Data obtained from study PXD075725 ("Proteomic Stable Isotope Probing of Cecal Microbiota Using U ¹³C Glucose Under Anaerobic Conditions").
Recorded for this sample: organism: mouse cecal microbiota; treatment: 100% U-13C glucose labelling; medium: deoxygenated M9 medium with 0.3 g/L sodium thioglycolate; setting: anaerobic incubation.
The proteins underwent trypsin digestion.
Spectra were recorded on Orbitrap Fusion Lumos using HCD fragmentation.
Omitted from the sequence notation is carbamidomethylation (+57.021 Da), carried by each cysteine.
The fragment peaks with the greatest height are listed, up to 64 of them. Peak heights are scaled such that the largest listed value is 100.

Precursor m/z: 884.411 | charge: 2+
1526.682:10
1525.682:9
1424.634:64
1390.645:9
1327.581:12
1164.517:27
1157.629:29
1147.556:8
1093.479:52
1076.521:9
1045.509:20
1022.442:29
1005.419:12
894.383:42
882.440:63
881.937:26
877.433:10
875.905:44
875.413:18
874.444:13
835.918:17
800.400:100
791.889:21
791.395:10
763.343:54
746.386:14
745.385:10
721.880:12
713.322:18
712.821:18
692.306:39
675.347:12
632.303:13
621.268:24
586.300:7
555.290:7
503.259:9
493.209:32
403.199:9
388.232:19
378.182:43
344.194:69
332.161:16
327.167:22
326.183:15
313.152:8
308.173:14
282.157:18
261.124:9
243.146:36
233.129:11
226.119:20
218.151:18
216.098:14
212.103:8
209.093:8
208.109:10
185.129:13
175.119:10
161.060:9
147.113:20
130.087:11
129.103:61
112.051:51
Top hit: KNTPYAAQMAAQDCAK
Chance of being right: 0.99
PTMs: only the fixed ones; Molecular formula: C73H118N22O25S2; Backbone bonds with an ion: 14 of 15; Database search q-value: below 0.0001
Ion assignments:
1526.682:10 "y(14)+i"
1525.682:9 "y(14)"
1424.634:64 "y(13)"
1390.645:9 "b(13)"
1327.581:12 "y(12)"
1164.517:27 "y(11)"
1157.629:29 "none"
1147.556:8 "b(11)"
1093.479:52 "y(10)"
1076.521:9 "b(10)"
1045.509:20 "none"
1022.442:29 "y(9)"
1005.419:12 "y(9)-NH3"
894.383:42 "y(8)"
882.440:63 "none"
881.937:26 "none"
877.433:10 "none"
875.905:44 "prec-NH3^2"
875.413:18 "prec-H2O^2"
874.444:13 "b(8)"
835.918:17 "none"
800.400:100 "none"
791.889:21 "none"
791.395:10 "none"
763.343:54 "y(7)"
746.386:14 "b(7)"
745.385:10 "none"
721.880:12 "none"
713.322:18 "y(13)^2+i"
712.821:18 "y(13)^2"
692.306:39 "y(6)"
675.347:12 "b(6)"
632.303:13 "none"
621.268:24 "y(5)"
586.300:7 "b(5)-H2O"
555.290:7 "none"
503.259:9 "none"
493.209:32 "y(4)"
403.199:9 "PYAA internal"
388.232:19 "none"
378.182:43 "y(3)"
344.194:69 "b(3)"
332.161:16 "PYA internal"
327.167:22 "b(3)-NH3"
326.183:15 "b(3)-H2O"
313.152:8 "NTP internal"
308.173:14 "none"
282.157:18 "none"
261.124:9 "PY internal"
243.146:36 "b(2)"
233.129:11 "PY-CO internal"
226.119:20 "b(2)-NH3"
218.151:18 "y(2)"
216.098:14 "NT internal"
212.103:8 "none"
209.093:8 "none"
208.109:10 "none"
185.129:13 "none"
175.119:10 "none"
161.060:9 "none"
147.113:20 "y(1)"
130.087:11 "y(1)-NH3"
129.103:61 "y(1)-H2O"
112.051:51 "none"